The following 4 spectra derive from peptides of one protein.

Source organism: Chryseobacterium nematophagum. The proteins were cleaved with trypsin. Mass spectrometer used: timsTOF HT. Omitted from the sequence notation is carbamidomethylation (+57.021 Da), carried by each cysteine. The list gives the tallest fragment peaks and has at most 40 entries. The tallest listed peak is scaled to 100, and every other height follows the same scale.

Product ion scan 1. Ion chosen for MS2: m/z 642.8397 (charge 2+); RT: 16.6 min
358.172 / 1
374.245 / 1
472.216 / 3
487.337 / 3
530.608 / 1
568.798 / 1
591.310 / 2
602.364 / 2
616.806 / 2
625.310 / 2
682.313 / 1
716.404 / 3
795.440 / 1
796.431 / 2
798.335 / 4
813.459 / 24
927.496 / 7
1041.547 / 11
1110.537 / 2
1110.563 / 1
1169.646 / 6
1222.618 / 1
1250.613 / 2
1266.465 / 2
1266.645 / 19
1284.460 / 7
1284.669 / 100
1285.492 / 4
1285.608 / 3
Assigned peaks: y3 +AKR at 374.245, y4 +I at 487.337, y5 +D at 602.364, y6 +N at 716.404, y7 +P at 813.459, y8 +N at 927.496, y9 +N at 1041.547, y10 +K at 1169.646, b3 +DKN at 358.172, b4 +N at 472.216, b7 +PND at 798.335, b10 +IAK at 1110.563, y7-H2O at 795.440, y7-NH3 at 796.431, p at 1284.669
Potential peptides:
1. DKNNPNDIAKR (0.99)

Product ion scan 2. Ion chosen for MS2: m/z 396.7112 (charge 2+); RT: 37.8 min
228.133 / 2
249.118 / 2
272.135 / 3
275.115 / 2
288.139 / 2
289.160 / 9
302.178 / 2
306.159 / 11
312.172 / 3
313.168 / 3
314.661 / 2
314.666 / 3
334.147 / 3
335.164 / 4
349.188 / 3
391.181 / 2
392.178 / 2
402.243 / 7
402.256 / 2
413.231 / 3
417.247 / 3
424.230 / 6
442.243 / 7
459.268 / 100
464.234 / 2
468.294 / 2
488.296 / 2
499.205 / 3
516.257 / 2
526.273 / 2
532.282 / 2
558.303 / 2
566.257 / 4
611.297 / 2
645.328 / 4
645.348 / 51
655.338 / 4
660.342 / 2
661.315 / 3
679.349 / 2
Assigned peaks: y3 +GGR at 289.160, y4 +I at 402.243, y5 +G at 459.268, y6 +W at 645.348, b3 +FWG at 391.181, y3-NH3 at 272.135, y5-NH3 at 442.243, y6-NH3 2+ at 314.666, a2 at 306.159, GIG internal at 228.133
Potential peptides:
1. FWGIGGR (0.99)

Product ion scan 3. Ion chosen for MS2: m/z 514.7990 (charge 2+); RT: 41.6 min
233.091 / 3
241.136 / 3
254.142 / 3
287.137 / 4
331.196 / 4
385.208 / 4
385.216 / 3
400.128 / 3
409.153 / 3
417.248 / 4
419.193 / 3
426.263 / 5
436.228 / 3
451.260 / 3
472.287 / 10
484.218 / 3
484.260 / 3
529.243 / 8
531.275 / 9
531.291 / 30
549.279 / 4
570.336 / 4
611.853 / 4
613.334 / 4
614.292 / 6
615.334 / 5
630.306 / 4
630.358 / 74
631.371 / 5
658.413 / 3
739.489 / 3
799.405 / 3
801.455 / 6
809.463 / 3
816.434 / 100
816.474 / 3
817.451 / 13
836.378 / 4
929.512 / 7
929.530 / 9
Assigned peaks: y3 +EIR at 417.248, y4 +N at 531.291, y5 +V at 630.358, y6 +W at 816.434, y7 +L at 929.512, y5-NH3 at 613.334, y6-NH3 at 799.405, WVNE internal at 529.243
Potential peptides:
1. VLWVNEIR (0.99)

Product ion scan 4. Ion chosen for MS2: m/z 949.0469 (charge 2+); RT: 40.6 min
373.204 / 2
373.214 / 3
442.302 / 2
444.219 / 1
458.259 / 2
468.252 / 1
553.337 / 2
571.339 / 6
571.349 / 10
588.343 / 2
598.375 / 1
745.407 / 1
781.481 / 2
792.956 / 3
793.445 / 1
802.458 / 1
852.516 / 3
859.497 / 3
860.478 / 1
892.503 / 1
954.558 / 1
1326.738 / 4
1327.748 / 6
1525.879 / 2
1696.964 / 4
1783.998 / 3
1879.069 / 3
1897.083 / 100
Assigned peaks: y3 +PEK at 373.204, y5 +SK at 588.343, y8 +SLA at 859.497, y12 at 1326.738, y15 +LKE at 1696.964, y16 +S at 1783.998, y16 2+ at 892.503, b4 at 442.302, b5 +E at 571.349, b7 +PI at 781.481, b8 +A at 852.516, b5-H2O at 553.337, b15-H2O 2+ at 802.458, p at 1897.083, SLKE internal at 458.259, y12 iso1 at 1327.748
Potential peptides:
1. ISLKEPIAWSLASKPEK (0.99)

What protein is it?
Cell surface protein SprA (sprA, A0A3M7TB84).